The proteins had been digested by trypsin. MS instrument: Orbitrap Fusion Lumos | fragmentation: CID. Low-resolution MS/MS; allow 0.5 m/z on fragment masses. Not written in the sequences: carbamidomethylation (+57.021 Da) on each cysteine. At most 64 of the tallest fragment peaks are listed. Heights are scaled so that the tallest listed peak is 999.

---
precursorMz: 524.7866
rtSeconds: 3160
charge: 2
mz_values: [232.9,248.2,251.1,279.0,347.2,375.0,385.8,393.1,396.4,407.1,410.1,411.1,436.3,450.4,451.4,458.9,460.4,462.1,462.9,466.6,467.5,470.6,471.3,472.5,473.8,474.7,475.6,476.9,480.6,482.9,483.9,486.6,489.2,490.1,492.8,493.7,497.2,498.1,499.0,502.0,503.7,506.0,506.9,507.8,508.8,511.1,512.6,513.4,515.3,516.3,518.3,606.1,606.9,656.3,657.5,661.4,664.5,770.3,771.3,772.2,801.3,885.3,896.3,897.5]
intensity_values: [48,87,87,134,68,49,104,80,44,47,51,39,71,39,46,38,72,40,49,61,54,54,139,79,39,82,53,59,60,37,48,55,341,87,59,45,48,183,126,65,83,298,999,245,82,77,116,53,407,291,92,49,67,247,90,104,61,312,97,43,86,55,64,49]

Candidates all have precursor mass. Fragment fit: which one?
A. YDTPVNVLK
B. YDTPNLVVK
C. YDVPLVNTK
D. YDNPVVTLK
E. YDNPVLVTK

The answer is E, YDNPVLVTK.

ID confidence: 99%
Fragment annotation:
* 515.3 = precursor-H2O²⁺
* 770.3 = y7
* 656.3 = y6
* 279.0 = b2
* 385.8 = y7²⁺
* 771.3 = y7 13C
* 657.5 = y6 13C
* 251.1 = a2
* 490.1 = b4
* 248.2 = y2
* 801.3 = b7
* 393.1 = b3
* 347.2 = y3
* 375.0 = b3-H2O
* 462.1 = a4